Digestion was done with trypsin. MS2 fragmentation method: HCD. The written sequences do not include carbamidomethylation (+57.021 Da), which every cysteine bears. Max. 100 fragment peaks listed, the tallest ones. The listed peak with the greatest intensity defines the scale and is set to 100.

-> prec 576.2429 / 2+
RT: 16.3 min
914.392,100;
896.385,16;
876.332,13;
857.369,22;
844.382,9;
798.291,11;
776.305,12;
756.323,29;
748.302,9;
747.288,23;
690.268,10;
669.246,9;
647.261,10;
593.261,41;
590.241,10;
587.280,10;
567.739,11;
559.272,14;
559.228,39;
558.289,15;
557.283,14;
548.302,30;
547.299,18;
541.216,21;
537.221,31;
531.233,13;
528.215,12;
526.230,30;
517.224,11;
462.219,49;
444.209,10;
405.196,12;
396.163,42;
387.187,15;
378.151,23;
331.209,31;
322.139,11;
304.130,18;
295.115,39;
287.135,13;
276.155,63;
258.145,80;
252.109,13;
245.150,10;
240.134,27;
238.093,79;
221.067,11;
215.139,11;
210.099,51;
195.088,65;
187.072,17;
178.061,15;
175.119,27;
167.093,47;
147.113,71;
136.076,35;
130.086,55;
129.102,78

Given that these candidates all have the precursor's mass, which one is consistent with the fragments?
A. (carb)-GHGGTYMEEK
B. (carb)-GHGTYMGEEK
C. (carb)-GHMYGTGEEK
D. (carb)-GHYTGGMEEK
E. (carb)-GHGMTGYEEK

(carb)-GHGTYMGEEK, candidate B. Matched b and y ions per candidate: 10 for A, 16 for B, 11 for C, 10 for D and 10 for E.

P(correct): 99%
Peak annotations: 914.392 (y8), 258.145 (y2-H2O), 238.093 (b2), 129.102 (y1-H2O), 147.113 (y1), 195.088 (HG internal), 276.155 (y2), 130.086 (y1-NH3), 210.099 (a2), 462.219 (y4), 167.093 (HG-CO internal), 396.163 (b4), 593.261 (y5), 559.228 (b5), 295.115 (b3), 136.076 (Y immonium), 526.230 (y9²⁺), 756.323 (y6), 378.151 (b4-H2O), 747.288 (b7), 857.369 (y7), 541.216 (b5-H2O), 304.130 (GTY-H2O internal), 187.072 (GE internal), 896.385 (y8-H2O), 387.187 (y3-H2O), 531.233 (a5), 876.332 (b8), 405.196 (y3), 322.139 (GTY internal), 517.224 (y9-H2O²⁺), 690.268 (b6), 444.209 (y4-H2O)